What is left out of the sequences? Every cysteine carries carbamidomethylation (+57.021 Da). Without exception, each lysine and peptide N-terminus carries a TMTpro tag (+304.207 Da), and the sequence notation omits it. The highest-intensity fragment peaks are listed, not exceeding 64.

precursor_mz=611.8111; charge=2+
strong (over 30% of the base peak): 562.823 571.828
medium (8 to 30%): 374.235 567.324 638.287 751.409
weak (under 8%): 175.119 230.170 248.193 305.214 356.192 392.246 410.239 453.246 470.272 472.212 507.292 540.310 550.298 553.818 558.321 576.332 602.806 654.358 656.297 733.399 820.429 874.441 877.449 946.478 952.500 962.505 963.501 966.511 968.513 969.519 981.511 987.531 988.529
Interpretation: S[Phospho]PSPPPTR
Assignment confidence: 99%
Elemental formula: C44[13C]7H85N12[15N]2O18P; Mass error: -0.2 ppm; Matched intensity: 63%; Backbone bonds with an ion: 5 of 7; From protein: Serine/arginine repetitive matrix protein 1 (SRRM1, Q8IYB3); Taxon: Homo sapiens; Precursor neutral mass: 1221.608 Da
Identified fragments:
mz,ion
562.823,parent-H3PO4(2+)
751.409,y7
567.324,y5
638.287,b3-H2O
550.298,y5-NH3
558.321,b3-H3PO4
175.119,y1
602.806,parent-H2O(2+)
470.272,y4
453.246,y4-NH3
733.399,y7-H2O
305.214,tag ion
472.212,b1
656.297,b3
356.192,y3-NH3
654.358,y6

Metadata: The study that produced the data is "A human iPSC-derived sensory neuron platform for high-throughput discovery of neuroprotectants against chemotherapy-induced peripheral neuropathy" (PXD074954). Species: Homo sapiens. The sample: run type: fraction series; extract: Fe-NTA phosphopeptide enrichment; fraction: 19. The digesting enzyme was trypsin. Note that the data were acquired on Orbitrap Ascend with HCD fragmentation.